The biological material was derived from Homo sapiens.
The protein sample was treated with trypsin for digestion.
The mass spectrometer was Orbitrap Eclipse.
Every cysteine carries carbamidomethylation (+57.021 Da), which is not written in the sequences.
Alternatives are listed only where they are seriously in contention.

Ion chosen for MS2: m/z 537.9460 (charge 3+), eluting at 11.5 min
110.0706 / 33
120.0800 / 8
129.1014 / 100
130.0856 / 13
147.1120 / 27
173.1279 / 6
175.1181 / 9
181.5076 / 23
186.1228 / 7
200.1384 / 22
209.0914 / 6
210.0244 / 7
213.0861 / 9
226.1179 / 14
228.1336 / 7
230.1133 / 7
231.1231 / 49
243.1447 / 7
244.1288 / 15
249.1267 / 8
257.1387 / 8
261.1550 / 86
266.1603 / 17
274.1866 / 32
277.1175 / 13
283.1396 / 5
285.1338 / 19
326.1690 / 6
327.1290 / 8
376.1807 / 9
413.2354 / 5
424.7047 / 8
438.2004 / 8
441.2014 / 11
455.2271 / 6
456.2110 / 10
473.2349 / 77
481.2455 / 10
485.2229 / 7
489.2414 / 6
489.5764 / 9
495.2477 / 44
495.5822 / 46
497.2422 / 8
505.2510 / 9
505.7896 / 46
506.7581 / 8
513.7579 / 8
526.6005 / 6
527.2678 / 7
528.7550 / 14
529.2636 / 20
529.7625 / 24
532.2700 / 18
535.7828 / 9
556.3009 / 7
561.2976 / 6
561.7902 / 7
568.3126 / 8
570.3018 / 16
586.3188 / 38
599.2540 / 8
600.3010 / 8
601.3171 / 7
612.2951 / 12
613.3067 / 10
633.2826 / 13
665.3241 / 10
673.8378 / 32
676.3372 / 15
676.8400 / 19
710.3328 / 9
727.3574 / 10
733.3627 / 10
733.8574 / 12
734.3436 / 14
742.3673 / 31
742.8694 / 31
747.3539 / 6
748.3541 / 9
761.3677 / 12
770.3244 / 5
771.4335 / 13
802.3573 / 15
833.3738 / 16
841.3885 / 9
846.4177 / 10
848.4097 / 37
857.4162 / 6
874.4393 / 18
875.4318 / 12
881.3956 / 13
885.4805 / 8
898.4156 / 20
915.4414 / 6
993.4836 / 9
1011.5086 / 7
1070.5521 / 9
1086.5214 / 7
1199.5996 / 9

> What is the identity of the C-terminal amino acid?
K = lysine.

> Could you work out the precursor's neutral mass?
1610.816 Da; that is (m/z − 1.00728) times 3.

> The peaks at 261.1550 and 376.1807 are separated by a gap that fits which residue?
A gap of 115.0257 fits aspartate (D), residue mass 115.0269.

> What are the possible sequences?
KHFEANNGKLPDNK
Confidence: 0.99

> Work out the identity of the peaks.
147.1120 (y1), 261.1550 (y2), 376.1807 (y3), 473.2349 (y4), 586.3188 (y5), 771.4335 (y7), 885.4805 (y8), 1070.5521 (y10), 535.7828 (y10 2+), 1199.5996 (y11), 600.3010 (y11 2+), 673.8378 (y12 2+), 742.3673 (y13 2+), 495.2477 (y13 3+), 266.1603 (b2), 613.3067 (b5), 727.3574 (b6), 841.3885 (b7), 898.4156 (b8), 513.7579 (b9 2+), 570.3018 (b10 2+), 676.3372 (b12 2+), 733.3627 (b13 2+), 129.1014 (y1-H2O), 130.0856 (y1-NH3), 243.1447 (y2-H2O), 244.1288 (y2-NH3), 455.2271 (y4-H2O), 456.2110 (y4-NH3), 568.3126 (y5-H2O), 527.2678 (y10-NH3 2+), 665.3241 (y12-NH3 2+), 733.8574 (y13-NH3 2+), 710.3328 (b6-NH3), 881.3956 (b8-NH3), 441.2014 (b8-NH3 2+), 505.2510 (b9-NH3 2+), 561.2976 (b10-H2O 2+), 561.7902 (b10-NH3 2+), 532.2700 (precursor-NH3 3+), 186.1228 (GK internal), 213.0861 (PD internal), 257.1387 (HF-CO internal), 277.1175 (FE internal), 285.1338 (HF internal), 326.1690 (LPD internal), 327.1290 (PDN internal), 110.0706 (imm H), 120.0800 (imm F), 495.5822 (y13 3+ 13C), 676.8400 (b12 2+ 13C), 742.8694 (y13 2+ 13C)